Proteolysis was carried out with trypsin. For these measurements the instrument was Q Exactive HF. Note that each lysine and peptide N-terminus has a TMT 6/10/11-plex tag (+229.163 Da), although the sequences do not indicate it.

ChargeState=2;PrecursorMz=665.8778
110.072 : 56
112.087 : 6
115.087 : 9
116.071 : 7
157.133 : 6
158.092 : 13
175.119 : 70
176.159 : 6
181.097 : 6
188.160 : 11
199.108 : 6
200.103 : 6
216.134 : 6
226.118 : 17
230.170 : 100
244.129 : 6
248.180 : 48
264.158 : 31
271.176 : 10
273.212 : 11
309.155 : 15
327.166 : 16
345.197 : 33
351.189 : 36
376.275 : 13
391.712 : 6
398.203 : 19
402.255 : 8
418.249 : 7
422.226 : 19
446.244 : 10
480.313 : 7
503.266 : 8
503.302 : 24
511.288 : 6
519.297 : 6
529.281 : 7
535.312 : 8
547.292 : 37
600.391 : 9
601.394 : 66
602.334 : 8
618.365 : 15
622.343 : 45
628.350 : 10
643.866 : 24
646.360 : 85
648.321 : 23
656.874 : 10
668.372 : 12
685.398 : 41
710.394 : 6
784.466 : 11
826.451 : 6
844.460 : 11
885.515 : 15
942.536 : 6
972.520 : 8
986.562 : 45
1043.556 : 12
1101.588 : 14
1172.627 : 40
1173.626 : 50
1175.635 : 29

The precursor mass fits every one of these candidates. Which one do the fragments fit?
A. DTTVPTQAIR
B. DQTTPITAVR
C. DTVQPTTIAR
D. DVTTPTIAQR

A fits best. Matched b and y ions stand at 12 for A, 3 for B, 6 for C and 6 for D.

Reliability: firm, 99%
Fragment annotation: 175.119 is y1; 685.398 is y6; 784.466 is y7; 885.515 is y8; 986.562 is y9; 345.197 is b1; 446.244 is b2; 547.292 is b3; 646.360 is b4; 844.460 is b6; 972.520 is b7; 1043.556 is b8; 158.092 is y1-NH3; 271.176 is y2-NH3; 668.372 is y6-NH3; 529.281 is b3-H2O; 628.350 is b4-H2O; 826.451 is b6-H2O; 418.249 is a2; 519.297 is a3; 618.365 is a4; 656.874 is prec-H2O++; 309.155 is int PTQ-H2O; 327.166 is int PTQ; 398.203 is int PTQA; 511.288 is int PTQAI; 112.087 is imm(R-NH3); 230.170 is cleaved tag